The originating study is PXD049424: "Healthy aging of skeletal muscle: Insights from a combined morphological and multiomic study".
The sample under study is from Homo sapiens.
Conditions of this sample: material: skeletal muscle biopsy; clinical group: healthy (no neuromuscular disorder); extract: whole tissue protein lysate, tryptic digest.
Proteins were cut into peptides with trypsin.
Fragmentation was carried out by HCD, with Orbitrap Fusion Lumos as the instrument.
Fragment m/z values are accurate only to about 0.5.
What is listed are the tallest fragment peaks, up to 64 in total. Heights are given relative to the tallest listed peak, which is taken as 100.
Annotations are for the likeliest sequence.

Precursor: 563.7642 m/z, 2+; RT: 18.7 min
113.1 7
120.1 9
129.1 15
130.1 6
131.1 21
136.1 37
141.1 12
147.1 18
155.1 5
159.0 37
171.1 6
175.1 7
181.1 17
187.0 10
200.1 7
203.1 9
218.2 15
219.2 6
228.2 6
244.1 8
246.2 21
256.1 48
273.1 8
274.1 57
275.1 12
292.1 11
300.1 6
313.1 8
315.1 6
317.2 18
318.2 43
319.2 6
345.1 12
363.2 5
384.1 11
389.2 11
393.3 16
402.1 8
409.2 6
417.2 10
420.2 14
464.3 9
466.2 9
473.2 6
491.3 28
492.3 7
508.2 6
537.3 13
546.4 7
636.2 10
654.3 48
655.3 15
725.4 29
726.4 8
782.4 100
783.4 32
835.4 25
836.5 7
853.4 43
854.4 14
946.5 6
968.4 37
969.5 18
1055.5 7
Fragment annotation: 129.1 (y_1-H2O); 131.1 (a_2); 136.1 (Imm-Y); 141.1 (b_2-H2O); 147.1 (y_1); 159.0 (b_2); 200.1 (y_2-H2O); 218.2 (y_2); 246.2 (a_3); 256.1 (b_3-H2O); 274.1 (b_3); 300.1 (y_3-NH3); 317.2 (y_3); 345.1 (b_4); 363.2 (y_7(2+)); 384.1 (b_5-H2O); 402.1 (b_5); 420.2 (y_4); 473.2 (b_6); 491.3 (y_5); 492.3 (y_5 iso1); 636.2 (b_7); 654.3 (y_6); 655.3 (y_6 iso1); 725.4 (y_7); 726.4 (y_7 iso1); 782.4 (y_8); 783.4 (y_8 iso1); 835.4 (y_9-H2O); 853.4 (y_9); 854.4 (y_9 iso1); 968.4 (y_10); 969.5 (y_10 iso1); 1055.5 (y_11)
Likeliest peptide: ASDAGAYACVAK - 99%
Mods: none
Theoretical neutral mass: 1125.5125 Da
Matched intensity: 73%